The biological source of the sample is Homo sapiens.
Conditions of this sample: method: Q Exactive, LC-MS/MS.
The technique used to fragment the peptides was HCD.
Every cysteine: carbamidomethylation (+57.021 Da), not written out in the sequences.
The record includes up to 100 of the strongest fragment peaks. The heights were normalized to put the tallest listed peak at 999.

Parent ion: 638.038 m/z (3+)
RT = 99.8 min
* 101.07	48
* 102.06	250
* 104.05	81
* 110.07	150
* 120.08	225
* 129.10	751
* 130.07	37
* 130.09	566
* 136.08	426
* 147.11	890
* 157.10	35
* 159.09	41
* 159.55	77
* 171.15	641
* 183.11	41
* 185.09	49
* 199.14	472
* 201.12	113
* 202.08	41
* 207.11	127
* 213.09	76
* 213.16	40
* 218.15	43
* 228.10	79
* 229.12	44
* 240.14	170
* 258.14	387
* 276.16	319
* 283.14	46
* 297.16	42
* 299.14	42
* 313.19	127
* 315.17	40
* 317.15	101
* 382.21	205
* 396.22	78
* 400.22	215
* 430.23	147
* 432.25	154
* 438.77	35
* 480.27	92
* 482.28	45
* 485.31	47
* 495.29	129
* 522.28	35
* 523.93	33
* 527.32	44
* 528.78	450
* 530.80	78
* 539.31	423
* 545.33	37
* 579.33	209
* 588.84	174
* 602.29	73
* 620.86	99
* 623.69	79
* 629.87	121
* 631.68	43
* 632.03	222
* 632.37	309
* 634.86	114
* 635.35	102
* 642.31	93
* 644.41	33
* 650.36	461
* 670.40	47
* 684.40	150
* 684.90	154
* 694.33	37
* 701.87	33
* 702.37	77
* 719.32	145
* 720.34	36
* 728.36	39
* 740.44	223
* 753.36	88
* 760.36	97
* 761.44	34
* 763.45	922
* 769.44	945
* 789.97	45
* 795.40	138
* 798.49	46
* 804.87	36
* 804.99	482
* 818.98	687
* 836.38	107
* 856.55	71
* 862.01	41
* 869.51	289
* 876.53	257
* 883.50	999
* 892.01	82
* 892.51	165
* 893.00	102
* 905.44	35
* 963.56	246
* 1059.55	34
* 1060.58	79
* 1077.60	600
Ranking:
- EKLHKVVNSILAFREK isolated at M+1 | 0.90
Modified residues: none
Explained intensity: 57%
Protein match: Aminoacylase-1 (ACY1, Q03154)
Taxon: Homo sapiens
Ion assignments:
147.11 → y1
276.16 → y2
579.33 → y4
650.36 → y5
763.45 → y6
876.53 → y7
438.77 → y7^2
963.56 → y8
482.28 → y8^2
1077.60 → y9
539.31 → y9^2
588.84 → y10^2
258.14 → b2
740.44 → b13^2
129.10 → y1-18
130.09 → y1-17
1060.58 → y9-17
530.80 → y9-17^2
629.87 → y11-17^2
818.98 → y14-17^2
240.14 → b2-18
102.06 → a1
632.03 → p-17^3
171.15 → int(VV-28)
183.11 → int(SI-18)
199.14 → int(VV)
201.12 → int(SI)
202.08 → int(NS)
297.16 → int(NSI-18)
313.19 → int(VVN)
315.17 → int(NSI)
400.22 → int(VVNS)
110.07 → immonium H
120.08 → immonium F
632.37 → p-17^3 13C